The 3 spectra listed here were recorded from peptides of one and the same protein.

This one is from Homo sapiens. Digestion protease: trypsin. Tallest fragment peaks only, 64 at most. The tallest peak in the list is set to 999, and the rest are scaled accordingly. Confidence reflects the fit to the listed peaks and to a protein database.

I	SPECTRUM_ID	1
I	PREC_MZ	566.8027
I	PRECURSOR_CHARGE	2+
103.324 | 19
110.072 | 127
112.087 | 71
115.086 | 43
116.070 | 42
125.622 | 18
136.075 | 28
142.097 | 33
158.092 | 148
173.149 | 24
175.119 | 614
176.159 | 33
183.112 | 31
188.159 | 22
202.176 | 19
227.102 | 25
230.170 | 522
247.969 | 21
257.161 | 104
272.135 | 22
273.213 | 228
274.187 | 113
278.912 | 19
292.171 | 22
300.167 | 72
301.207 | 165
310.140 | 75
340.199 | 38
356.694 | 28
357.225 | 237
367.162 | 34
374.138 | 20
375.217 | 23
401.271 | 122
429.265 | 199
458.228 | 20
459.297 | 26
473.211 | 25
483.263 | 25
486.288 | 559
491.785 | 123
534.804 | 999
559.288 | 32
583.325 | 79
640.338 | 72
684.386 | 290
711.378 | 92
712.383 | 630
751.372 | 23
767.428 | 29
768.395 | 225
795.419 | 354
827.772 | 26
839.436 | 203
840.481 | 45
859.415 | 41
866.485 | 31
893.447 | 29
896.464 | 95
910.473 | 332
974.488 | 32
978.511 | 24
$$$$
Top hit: [+229.1629]-AGAGPEM[+15.9949]VR 0.99
Fragment matches: [(112.09, "immonium R-NH3"), (158.09, "y(1)-NH3"), (175.12, "y(1)"), (230.17, "whole tag"), (257.16, "y(2)-NH3"), (273.21, "a(1)"), (274.19, "y(2)"), (301.21, "b(1)"), (357.23, "y(3)-CH4SO"), (374.14, "int(PEM[+15.9949])"), (401.27, "a(3)"), (429.27, "b(3)"), (486.29, "b(4)"), (534.80, "p-CH4SO(2+)"), (640.34, "y(6)-CH4SO"), (684.39, "a(6)"), (711.38, "y(7)-CH4SO"), (712.38, "b(6)"), (768.40, "y(8)-CH4SO"), (795.42, "b(7)-CH4SO"), (859.42, "b(7)")]

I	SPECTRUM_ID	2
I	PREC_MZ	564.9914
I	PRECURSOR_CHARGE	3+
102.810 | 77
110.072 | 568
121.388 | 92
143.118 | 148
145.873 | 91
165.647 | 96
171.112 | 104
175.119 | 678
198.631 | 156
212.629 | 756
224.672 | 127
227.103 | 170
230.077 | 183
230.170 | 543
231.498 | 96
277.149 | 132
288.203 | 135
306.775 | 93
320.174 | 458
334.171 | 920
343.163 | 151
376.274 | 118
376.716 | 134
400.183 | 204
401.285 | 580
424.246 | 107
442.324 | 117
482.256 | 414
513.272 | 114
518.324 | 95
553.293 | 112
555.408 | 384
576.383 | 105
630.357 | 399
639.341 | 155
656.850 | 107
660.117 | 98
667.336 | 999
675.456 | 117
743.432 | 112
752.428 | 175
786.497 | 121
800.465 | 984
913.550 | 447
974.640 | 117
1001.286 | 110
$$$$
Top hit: [+229.1629]-H[+57.0215]ENIIGINDIIR 0.90
Fragment matches: [(110.07, "immonium H"), (143.12, "int(IG-CO)"), (171.11, "int(IG)"), (175.12, "y(1)"), (212.63, "b(1)(2+)"), (230.08, "int(ND)"), (230.17, "whole tag"), (277.15, "b(2)(2+)"), (288.20, "y(2)"), (334.17, "b(3)(2+)"), (343.16, "int(IND)"), (400.18, "int(GIND)"), (401.29, "y(3)"), (424.25, "b(1)"), (553.29, "b(2)"), (630.36, "y(5)"), (639.34, "a(3)"), (667.34, "b(3)"), (743.43, "y(6)"), (800.47, "y(7)"), (913.55, "y(8)")]

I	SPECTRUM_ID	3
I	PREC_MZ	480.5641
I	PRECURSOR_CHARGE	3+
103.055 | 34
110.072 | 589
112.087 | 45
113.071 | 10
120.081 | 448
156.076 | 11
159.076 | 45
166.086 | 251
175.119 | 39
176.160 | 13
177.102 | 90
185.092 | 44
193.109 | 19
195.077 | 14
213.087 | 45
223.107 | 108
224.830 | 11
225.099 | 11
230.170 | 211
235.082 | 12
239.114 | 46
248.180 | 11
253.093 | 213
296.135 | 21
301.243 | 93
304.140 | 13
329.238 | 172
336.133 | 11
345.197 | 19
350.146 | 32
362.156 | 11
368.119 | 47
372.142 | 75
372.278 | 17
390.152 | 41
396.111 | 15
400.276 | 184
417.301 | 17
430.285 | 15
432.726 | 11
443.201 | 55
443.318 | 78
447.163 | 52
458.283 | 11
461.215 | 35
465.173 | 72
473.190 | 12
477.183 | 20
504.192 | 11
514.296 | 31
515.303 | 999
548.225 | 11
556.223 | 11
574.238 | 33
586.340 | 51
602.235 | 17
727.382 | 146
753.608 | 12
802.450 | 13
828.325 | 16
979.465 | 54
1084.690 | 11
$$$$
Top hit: [+229.1629]-VADPDHDHTGF 0.99
Fragment matches: [(110.07, "immonium H"), (120.08, "immonium F"), (159.08, "int(TG)"), (166.09, "y(1)"), (185.09, "int(DP-CO)"), (213.09, "int(DP)"), (223.11, "y(2)"), (225.10, "int(DH-CO)"), (230.17, "whole tag"), (239.11, "int(HT)"), (253.09, "int(DH)"), (296.14, "int(HTG)"), (301.24, "a(1)"), (329.24, "b(1)"), (350.15, "int(PDH)"), (368.12, "int(DHD)"), (372.28, "a(2)"), (390.15, "int(HDH)"), (400.28, "b(2)"), (432.73, "b(6)(2+)"), (443.20, "y(4)-H2O"), (461.22, "y(4)"), (465.17, "int(DPDH)"), (515.30, "b(3)"), (556.22, "y(10)(2+)"), (602.24, "int(PDHDH)"), (727.38, "b(5)"), (828.33, "y(7)"), (979.47, "b(7)")]

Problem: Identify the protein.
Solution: Mitogen-activated protein kinase 1 (MAPK1, P28482).

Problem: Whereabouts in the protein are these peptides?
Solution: AGAGPEMVR (7-15), HENIIGINDIIR (80-91), VADPDHDHTGF (173-183).

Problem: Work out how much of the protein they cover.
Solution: They cover 32 of 360 residues (9%).